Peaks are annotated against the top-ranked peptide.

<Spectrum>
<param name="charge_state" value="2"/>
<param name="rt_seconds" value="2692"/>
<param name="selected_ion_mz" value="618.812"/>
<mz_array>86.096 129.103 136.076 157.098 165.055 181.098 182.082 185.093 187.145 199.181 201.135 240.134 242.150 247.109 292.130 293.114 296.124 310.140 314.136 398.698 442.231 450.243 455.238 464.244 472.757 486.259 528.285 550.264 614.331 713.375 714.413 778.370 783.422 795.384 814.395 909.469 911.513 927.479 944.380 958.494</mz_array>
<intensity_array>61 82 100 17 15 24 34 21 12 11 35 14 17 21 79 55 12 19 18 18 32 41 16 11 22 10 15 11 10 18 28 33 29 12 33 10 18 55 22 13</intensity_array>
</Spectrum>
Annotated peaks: 182.082 = y1 +Y, 310.140 = y2 +Q, 795.384 = y7, 185.093 = b2 +PS, 314.136 = b3 +E, 442.231 = b4 +K, 814.395 = b8, 927.479 = b9 +L, 464.244 = b9++, 292.130 = y2-H2O, 293.114 = y2-NH3, 778.370 = y7-NH3, 296.124 = b3-H2O, 398.698 = b8-H2O++, 909.469 = b9-H2O, 455.238 = b9-H2O++, 157.098 = a2, 242.150 = int. LQ, 486.259 = int. PSSTL, 86.096 = imm. L/I, 136.076 = imm. Y
Peptide: PSEKPSSTLQY 99%
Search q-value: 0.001
From protein: B-cell CLL/lymphoma 9-like protein (BCL9L, Q86UU0)
Position in protein: 1331-1341
Species: Homo sapiens
Precursor neutral mass: 1235.609 Da

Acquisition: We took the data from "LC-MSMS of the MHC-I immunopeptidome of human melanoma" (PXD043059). The sample was prepared from Homo sapiens. Recorded for this sample: extract: MHC class I immunoprecipitated peptides. The experiment did not involve protease digestion of the sample. Acquired on orbitrap.